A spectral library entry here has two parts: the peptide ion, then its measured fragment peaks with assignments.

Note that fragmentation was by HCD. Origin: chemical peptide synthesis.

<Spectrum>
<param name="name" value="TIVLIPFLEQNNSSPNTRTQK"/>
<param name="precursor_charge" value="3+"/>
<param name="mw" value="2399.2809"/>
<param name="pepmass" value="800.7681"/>
<mzs>185.165 187.144 199.181 213.160 215.139 217.133 245.128 269.186 296.196 310.212 314.207 326.244 328.223 358.212 376.221 399.297 409.281 423.295 427.291 441.308 487.255 512.382 522.365 532.322 540.376 615.312 620.979 658.672 687.837 701.366 752.360 808.903 844.464 857.913 866.917 882.437 913.441 921.964 922.454 930.965 978.998 987.507 1018.525 1044.048 1085.565 1093.584 1132.574 1246.611 1374.679 1375.661 1503.719 1861.895</mzs>
<intensities>3.3 33.9 1.1 9.7 26.4 2.1 4.7 1.6 1.8 2.8 31.5 2.4 1.9 3.3 1.3 3.7 6.2 1.4 21.5 1.1 3.3 1.5 3.0 1.2 2.9 1.8 3.9 1.0 1.4 1.8 2.7 4.9 7.6 1.8 1.7 3.6 1.8 3.9 14.6 100.0 1.9 14.0 2.6 9.7 1.1 13.7 1.9 2.8 2.8 1.8 1.9 1.0</intensities>
<assignment>"int(IV-CO)" "a2+" "" "int(IV)" "b2+" "int(PF-CO)" "int(PF)" "" "b3-H2O+" "" "b3+" "int(IVL)" "" "y3-H2O+" "y3+" "a4+" "b4-H2O+" "int(VLIP)" "b4+" "" "int(PFLE)" "a5+" "b5-H2O+" "y4+" "b5+" "int(PFLEQ)" "" "" "y12++" "" "y13++" "y14++" "y7+" "" "" "y15++" "" "y16-H2O++" "y16-NH3++" "y16++" "y17-NH3++" "y17++" "y9+" "y18++" "" "y19++" "y10+" "y11+" "y12+" "" "y13+" ""</assignment>
</Spectrum>
Match confidence: 0.99

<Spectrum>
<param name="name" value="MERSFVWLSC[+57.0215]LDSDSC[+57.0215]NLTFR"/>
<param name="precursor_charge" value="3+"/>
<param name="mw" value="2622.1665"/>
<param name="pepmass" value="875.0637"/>
<mzs>120.081 130.065 133.043 159.092 175.119 242.150 246.129 248.070 268.167 270.146 272.175 300.170 322.187 361.156 389.149 417.193 423.235 454.729 468.721 476.184 511.272 525.269 536.322 568.789 650.358 651.296 722.370 750.360 810.392 811.522 812.408 866.461 897.427 908.439 909.460 920.483 936.440 950.460 1012.452 1021.524 1042.005 1049.521 1081.499 1099.485 1101.511 1118.554 1135.045 1136.554 1191.562 1192.098 1196.513 1205.585 1214.509 1268.610 1296.594 1327.585 1328.618 1368.739 1369.720 1409.708 1410.708 1487.616 1524.703 1574.665</mzs>
<intensities>6.0 10.8 14.6 32.0 14.2 8.2 10.7 25.3 7.1 8.3 7.2 8.1 19.6 10.8 10.2 6.1 41.4 8.4 16.7 11.5 9.7 19.7 13.4 6.1 19.4 8.3 16.6 69.9 22.6 7.3 5.9 14.0 58.7 14.9 6.6 6.4 73.9 5.9 44.4 15.8 8.6 49.0 7.2 60.2 12.5 11.7 12.2 30.2 14.7 7.3 13.3 13.7 100.0 7.3 18.3 26.5 17.6 9.6 13.6 6.7 8.9 15.6 5.9 26.4</intensities>
<assignment>"imm F" "" "imm C(cam)" "imm W" "y1+" "" "" "int(SC[+57.0215])" "" "" "int(WL-CO)" "int(WL)" "y2+" "int(LSC[+57.0215])" "int(C[+57.0215]LD)" "b3+" "y3+" "" "b7++" "int(SC[+57.0215]LD)" "" "b8++" "y4+" "b9++" "y5+" "b5+" "a6+" "b6+" "y6+" "" "" "" "y7+" "" "" "" "b7+" "" "y8+" "a8+" "" "b8+" "" "y9+" "" "b9-H2O+" "" "b9+" "" "" "y10-H2O+" "" "y10+" "" "b10+" "y11+" "" "" "" "" "" "y12+" "b12+" "y13+"</assignment>
</Spectrum>
Match confidence: 0.99

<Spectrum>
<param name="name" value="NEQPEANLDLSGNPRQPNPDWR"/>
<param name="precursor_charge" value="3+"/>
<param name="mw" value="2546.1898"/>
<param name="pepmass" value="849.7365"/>
<mzs>101.071 102.055 110.071 120.080 129.102 173.127 175.119 199.108 201.123 212.102 216.097 226.082 227.103 244.093 261.121 268.093 298.138 338.096 338.138 355.125 361.146 361.198 372.151 374.169 386.151 402.097 546.283 573.279 712.351 736.363 763.040 768.884 775.357 784.376 817.896 826.394 828.080 831.404 840.429 840.926 841.404 876.404 883.440 927.442 931.440 939.958 940.473 953.462 963.452 967.463 975.484 1039.995 1040.511 1079.545 1080.013 1088.532 1112.538 1144.560 1148.559 1176.563 1177.585 1348.387 1518.742 1815.867</mzs>
<intensities>11.0 5.8 5.2 7.2 14.8 5.9 19.6 4.9 5.0 5.3 14.0 6.6 11.2 25.4 7.3 7.4 6.3 6.5 5.6 7.0 5.1 100.0 18.0 7.6 6.3 5.6 6.5 6.9 9.9 5.4 9.1 34.3 6.3 14.1 13.9 11.9 5.5 9.0 5.3 6.8 5.2 10.7 4.9 6.1 4.9 14.1 11.1 8.7 7.7 5.4 28.7 8.3 5.5 5.3 9.1 99.6 8.1 7.5 5.8 9.0 5.5 5.0 5.6 21.2</intensities>
<assignment>"imm Q" "imm E" "" "" "" "int(LS-CO)" "y1+" "int(PE-CO)" "int(LS)" "int(NP)" "a2+" "b2-H2O+" "int(PE)" "b2+" "" "" "int(PEA)" "" "" "b3-NH3+" "" "y2+" "b3+" "" "" "" "" "y4+" "y12++" "" "" "y13++" "" "y6+" "y14-NH3++" "y14++" "" "" "" "" "" "" "" "" "y16-NH3++" "y16++" "" "" "" "" "y17++" "y18++" "" "" "y19-NH3++" "y19++" "" "" "y9-NH3+" "" "" "" "y13-H2O+" ""</assignment>
</Spectrum>
Match confidence: 0.99

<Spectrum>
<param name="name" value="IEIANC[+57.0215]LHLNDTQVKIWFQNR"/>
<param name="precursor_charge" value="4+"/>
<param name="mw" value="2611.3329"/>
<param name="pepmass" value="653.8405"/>
<mzs>110.071 120.081 129.102 136.076 143.118 147.113 157.134 171.112 175.119 185.129 197.129 199.181 215.139 227.176 228.171 243.134 251.149 275.082 299.172 346.118 356.219 417.218 480.219 496.276 545.812 564.289 600.647 660.364 681.355 691.351 709.344 718.364 725.406 729.370 733.348 747.375 750.369 753.048 774.897 790.743 791.078 810.929 822.423 827.755 828.090 831.445 833.758 863.453 891.459 896.000 899.972 953.590 956.516 991.548 1036.516 1090.617 1093.552 1129.073 1129.571 1266.585 1280.608 1281.603 1379.692 1548.781</mzs>
<intensities>11.1 16.2 57.5 6.9 7.1 5.1 8.2 7.6 8.6 10.0 11.7 6.0 100.0 5.9 9.4 87.3 7.7 5.5 5.9 5.5 6.6 9.6 6.6 12.5 6.4 30.5 7.8 15.1 5.2 8.4 14.4 5.2 26.4 10.4 6.1 5.6 91.2 23.2 21.0 23.1 37.0 7.4 9.2 6.6 11.6 19.6 7.3 71.1 7.3 5.2 31.9 13.7 9.2 34.9 6.3 16.5 8.3 6.4 11.1 5.6 5.1 5.2 7.2 6.6</intensities>
<assignment>"imm H" "imm F" "" "" "" "" "int(IA-CO)" "" "y1+" "int(IA)" "" "" "a2+" "" "int(VK)" "b2+" "int(LH)" "int(NC[+57.0215])" "int(IAN)" "int(ANC[+57.0215])" "b3+" "y3+" "int(HLND)" "y7++" "y8++" "y4+" "" "y10++" "" "y16+++" "" "" "" "y17+++" "y5-NH3+" "" "y5+" "y18+++" "y12++" "y19+++" "y19+++ isotope" "" "" "" "" "y13++" "y20+++" "y6+" "y14-NH3++" "" "y14++" "" "y15++" "y7+" "" "y8+" "y17++" "y18++" "y18++ isotope" "" "" "" "" "y12+"</assignment>
</Spectrum>
Match confidence: 0.99